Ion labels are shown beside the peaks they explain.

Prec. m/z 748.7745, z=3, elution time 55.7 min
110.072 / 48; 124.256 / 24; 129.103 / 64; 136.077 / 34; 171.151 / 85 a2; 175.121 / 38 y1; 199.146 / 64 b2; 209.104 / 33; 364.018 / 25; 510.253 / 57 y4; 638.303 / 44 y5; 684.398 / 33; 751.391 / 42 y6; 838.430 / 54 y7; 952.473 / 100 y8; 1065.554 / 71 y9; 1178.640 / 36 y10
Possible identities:
* VVITGPTTLLALLNSLQMGFR	strong, 90%
Molecular formula: C102H174N26O28S
Theoretical neutral mass: 2243.2712 Da
Matched intensity: 69%
Backbone bonds with an ion: 9 of 20
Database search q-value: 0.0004
Protein: DNA recombination RmuC (DEACI_4032, A0A8S0WA76)
Location: 327-347
Species: Acididesulfobacillus acetoxydans

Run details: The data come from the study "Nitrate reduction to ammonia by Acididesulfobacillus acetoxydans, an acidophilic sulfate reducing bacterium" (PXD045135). Material from Acididesulfobacillus acetoxydans was analysed. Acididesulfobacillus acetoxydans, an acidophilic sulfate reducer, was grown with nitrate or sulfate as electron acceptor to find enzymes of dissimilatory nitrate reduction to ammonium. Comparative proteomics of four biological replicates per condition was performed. Recorded for this sample: strain: DSM 29876; material: cells; medium: anoxic basal medium with glycerol and yeast extract; time: mid-exponential phase; treatment: nitrate as electron acceptor (20 mM nitrate). The digestion used trypsin. Instrument: Orbitrap Exploris 480; fragmentation: HCD.